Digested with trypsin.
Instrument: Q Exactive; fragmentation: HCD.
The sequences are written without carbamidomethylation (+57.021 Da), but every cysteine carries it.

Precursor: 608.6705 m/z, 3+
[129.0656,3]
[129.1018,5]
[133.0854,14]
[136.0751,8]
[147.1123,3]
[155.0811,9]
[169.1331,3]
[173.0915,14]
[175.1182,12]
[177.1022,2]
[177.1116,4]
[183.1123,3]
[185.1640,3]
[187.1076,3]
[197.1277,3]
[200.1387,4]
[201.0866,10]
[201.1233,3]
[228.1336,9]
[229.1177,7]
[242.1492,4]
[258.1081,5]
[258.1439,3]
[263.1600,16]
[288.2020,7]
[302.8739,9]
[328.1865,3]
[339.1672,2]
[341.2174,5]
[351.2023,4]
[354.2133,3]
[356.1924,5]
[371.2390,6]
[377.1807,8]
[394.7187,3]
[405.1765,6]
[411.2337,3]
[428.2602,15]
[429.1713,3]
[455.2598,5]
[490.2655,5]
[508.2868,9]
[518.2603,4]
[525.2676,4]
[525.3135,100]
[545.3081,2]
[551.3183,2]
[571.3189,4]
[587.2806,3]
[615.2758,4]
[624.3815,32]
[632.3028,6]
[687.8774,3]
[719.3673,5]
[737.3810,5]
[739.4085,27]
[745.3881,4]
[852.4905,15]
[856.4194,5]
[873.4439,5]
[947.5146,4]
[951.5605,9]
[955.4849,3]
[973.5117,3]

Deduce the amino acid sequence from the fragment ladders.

Precursor m/z = 608.6705, charge = 3+, neutral mass = 1822.990 Da.

y ladder as read from the C-terminus, with water plus a proton (19.018) as the base:
y1 175.1182: +156.1004 = R
y3 371.2390: +196.1208 = possibly P + V
y4 428.2602: +57.0212 = G
y5 525.3135: +97.0533 = P
y6 624.3815: +99.0680 = V
y7 739.4085: +115.0270 = D
y8 852.4905: +113.0820 = L/I
y9 951.5605: +99.0700 = V
Step from the last y ion to MH+: 872.44 = an unread stretch

b ladder from the N-terminus, baseline proton = 1.007:
b2 201.0866: +200.0793 = possibly A + E
b3 258.1081: +57.0215 = G
b4 405.1765: +147.0684 = F
b5 518.2603: +113.0838 = L/I
b6 632.3028: +114.0425 = N
b7 745.3881: +113.0853 = L/I
b8 873.4439: +128.0558 = Q

What the steps support is <200.0793>GFLNLQVLDVPG<196.1208>R; they leave the rest open. Each L may be isoleucine.

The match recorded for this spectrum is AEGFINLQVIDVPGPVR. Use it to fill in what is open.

200.0793 Da is AE, whose residues add up to 200.080.
196.1208 Da is PV, whose residues add up to 196.121.
The whole peptide comes to 1822.994 Da, against 1822.990 measured.

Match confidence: 0.99
Assigned peaks: 155.08 (int PG), 169.13 (int VP-CO), 173.09 (a2), 175.12 (y1), 197.13 (int VP), 200.14 (int IN-CO), 201.09 (b2), 201.12 (int ID-CO), 228.13 (int IN), 229.12 (int ID), 242.15 (int LQ), 258.11 (b3), 263.16 (y5^2), 328.19 (int VID), 341.22 (int INL), 351.20 (int VPGP), 354.21 (y3-NH3), 356.19 (int NLQ), 371.24 (y3), 377.18 (a4), 405.18 (b4), 411.23 (y4-NH3), 428.26 (y4), 455.26 (int NLQV), 490.27 (a5), 508.29 (y5-NH3), 518.26 (b5), 525.31 (y5), 615.28 (b6-NH3), 624.38 (y6), 632.30 (b6), 739.41 (y7), 745.39 (b7), 852.49 (y8), 856.42 (b8-NH3), 873.44 (b8), 951.56 (y9), 955.48 (b9-NH3)